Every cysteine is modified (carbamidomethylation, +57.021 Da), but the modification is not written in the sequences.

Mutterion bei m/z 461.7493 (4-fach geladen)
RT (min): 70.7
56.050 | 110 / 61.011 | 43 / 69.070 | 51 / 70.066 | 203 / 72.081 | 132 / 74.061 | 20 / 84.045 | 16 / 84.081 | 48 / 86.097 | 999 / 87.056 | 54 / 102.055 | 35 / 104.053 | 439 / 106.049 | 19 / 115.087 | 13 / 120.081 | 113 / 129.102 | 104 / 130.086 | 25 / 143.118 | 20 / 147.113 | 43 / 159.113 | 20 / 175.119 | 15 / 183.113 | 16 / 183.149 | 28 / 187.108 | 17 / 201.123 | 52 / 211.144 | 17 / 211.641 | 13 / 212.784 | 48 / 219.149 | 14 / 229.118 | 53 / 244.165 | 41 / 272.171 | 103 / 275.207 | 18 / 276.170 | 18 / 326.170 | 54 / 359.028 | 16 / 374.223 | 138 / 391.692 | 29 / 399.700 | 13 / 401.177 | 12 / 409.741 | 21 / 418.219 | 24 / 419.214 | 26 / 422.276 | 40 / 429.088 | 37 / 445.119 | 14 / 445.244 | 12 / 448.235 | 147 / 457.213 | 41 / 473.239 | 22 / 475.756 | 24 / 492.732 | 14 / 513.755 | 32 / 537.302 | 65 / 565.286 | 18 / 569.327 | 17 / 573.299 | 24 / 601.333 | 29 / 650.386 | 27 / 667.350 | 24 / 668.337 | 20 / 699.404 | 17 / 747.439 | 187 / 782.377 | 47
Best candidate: IDERPGLNMAPLDFKK, very high
Modified residues: none; Chemical formula: C82H134N22O24S; Theoretical neutral mass: 1842.9662 Da; Matched intensity: 74%; Bond coverage: 10 of 15; From protein: Pyruvate carboxylase (CNAG_05907, J9VP17)
Peak labels:
56.050 | 110 "unknown" / 61.011 | 43 "unknown" / 69.070 | 51 "unknown" / 70.066 | 203 "imm P" / 72.081 | 132 "unknown" / 74.061 | 20 "y(1)++" / 84.045 | 16 "imm E-H2O" / 84.081 | 48 "imm K-NH3" / 86.097 | 999 "imm L/I" / 87.056 | 54 "imm N" / 102.055 | 35 "imm E" / 104.053 | 439 "imm M" / 106.049 | 19 "unknown" / 115.087 | 13 "unknown" / 120.081 | 113 "imm F" / 129.102 | 104 "y(1)-H2O" / 130.086 | 25 "y(1)-NH3" / 143.118 | 20 "unknown" / 147.113 | 43 "y(1)" / 159.113 | 20 "unknown" / 175.119 | 15 "unknown" / 183.113 | 16 "unknown" / 183.149 | 28 "internal PL-CO" / 187.108 | 17 "unknown" / 201.123 | 52 "a(2)" / 211.144 | 17 "internal PL" / 211.641 | 13 "y(3)++" / 212.784 | 48 "unknown" / 219.149 | 14 "unknown" / 229.118 | 53 "b(2)" / 244.165 | 41 "unknown" / 272.171 | 103 "unknown" / 275.207 | 18 "y(2)" / 276.170 | 18 "internal FK" / 326.170 | 54 "internal PLD" / 359.028 | 16 "unknown" / 374.223 | 138 "y(6)++" / 391.692 | 29 "unknown" / 399.700 | 13 "unknown" / 401.177 | 12 "internal DER" / 409.741 | 21 "y(7)++" / 418.219 | 24 "unknown" / 419.214 | 26 "unknown" / 422.276 | 40 "y(3)" / 429.088 | 37 "unknown" / 445.119 | 14 "unknown" / 445.244 | 12 "unknown" / 448.235 | 147 "b(8)++" / 457.213 | 41 "unknown" / 473.239 | 22 "internal PLDF" / 475.756 | 24 "unknown" / 492.732 | 14 "unknown" / 513.755 | 32 "b(9)++" / 537.302 | 65 "y(4)" / 565.286 | 18 "unknown" / 569.327 | 17 "unknown" / 573.299 | 24 "unknown" / 601.333 | 29 "internal PLDFK" / 650.386 | 27 "y(5)" / 667.350 | 24 "unknown" / 668.337 | 20 "b(6)" / 699.404 | 17 "unknown" / 747.439 | 187 "y(6)" / 782.377 | 47 "unknown"

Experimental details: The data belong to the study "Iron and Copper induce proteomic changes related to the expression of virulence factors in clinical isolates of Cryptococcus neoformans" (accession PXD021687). The analysed material came from Cryptococcus neoformans VNI. Sample conditions: strain: clinical isolate 2807 (VNI); material: cytoplasmic protein extract of yeast cells; medium: minimal medium. Proteolysis was carried out with trypsin. Run on Q Exactive HF.